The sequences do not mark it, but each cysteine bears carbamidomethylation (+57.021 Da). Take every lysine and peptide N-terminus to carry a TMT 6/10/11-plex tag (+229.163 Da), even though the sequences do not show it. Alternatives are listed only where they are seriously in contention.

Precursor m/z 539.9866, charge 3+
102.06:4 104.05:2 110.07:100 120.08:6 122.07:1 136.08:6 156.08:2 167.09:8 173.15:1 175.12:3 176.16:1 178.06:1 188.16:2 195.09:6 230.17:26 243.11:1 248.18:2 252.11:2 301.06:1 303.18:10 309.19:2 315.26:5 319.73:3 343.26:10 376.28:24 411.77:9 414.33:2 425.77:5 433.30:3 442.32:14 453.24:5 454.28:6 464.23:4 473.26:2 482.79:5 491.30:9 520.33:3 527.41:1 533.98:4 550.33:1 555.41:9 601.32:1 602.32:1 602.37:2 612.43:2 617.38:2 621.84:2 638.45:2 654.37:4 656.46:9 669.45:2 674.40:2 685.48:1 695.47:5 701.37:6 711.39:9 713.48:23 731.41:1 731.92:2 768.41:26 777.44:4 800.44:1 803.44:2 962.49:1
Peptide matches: {"LVLTGHGGYDK": "secure, 99%"}
Modifications: only the fixed ones | Molecular formula: C68[13C]8H122N16[15N]2O20 | Calculated mass: 1616.9292 Da | Matched intensity: 78% | Bonds covered: 10 of 10 | Protein match: Vesicle amine transport 1 (VAT1, I3KHF1) | Residues: 95-105 | Protein's organism: Oreochromis niloticus | Neutral mass: 1616.938 Da
Explained peaks:
102.06 4 none
104.05 2 none
110.07 100 Imm-H
120.08 6 none
122.07 1 none
136.08 6 Imm-Y
156.08 2 none
167.09 8 int. GH-CO
173.15 1 none
175.12 3 none
176.16 1 none
178.06 1 none
188.16 2 none
195.09 6 int. GH
230.17 26 tag ion
243.11 1 none
248.18 2 none
252.11 2 int. GHG
301.06 1 none
303.18 10 none
309.19 2 none
315.26 5 a1
319.73 3 none
343.26 10 b1
376.28 24 y1
411.77 9 none
414.33 2 a2
425.77 5 b6++
433.30 3 none
442.32 14 b2
453.24 5 y6++
454.28 6 b7++
464.23 4 none
473.26 2 none
482.79 5 b8++
491.30 9 y2
520.33 3 none
527.41 1 a3
533.98 4 precursor-H2O+++
550.33 1 none
555.41 9 b3
601.32 1 none
602.32 1 none
602.37 2 none
612.43 2 none
617.38 2 none
621.84 2 b10++
638.45 2 b4-H2O
654.37 4 y3
656.46 9 b4
669.45 2 none
674.40 2 none
685.48 1 a5
695.47 5 b5-H2O
701.37 6 none
711.39 9 y4
713.48 23 b5
731.41 1 none
731.92 2 none
768.41 26 y5
777.44 4 none
800.44 1 none
803.44 2 none
962.49 1 y7

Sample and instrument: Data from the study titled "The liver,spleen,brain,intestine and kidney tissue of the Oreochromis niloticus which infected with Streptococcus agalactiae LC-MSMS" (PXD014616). Taxon: Oreochromis niloticus niloticus. Recorded for this sample: fraction: 5. Enzyme used for proteolysis: trypsin. Acquisition details: instrument Q Exactive, fragmentation HCD.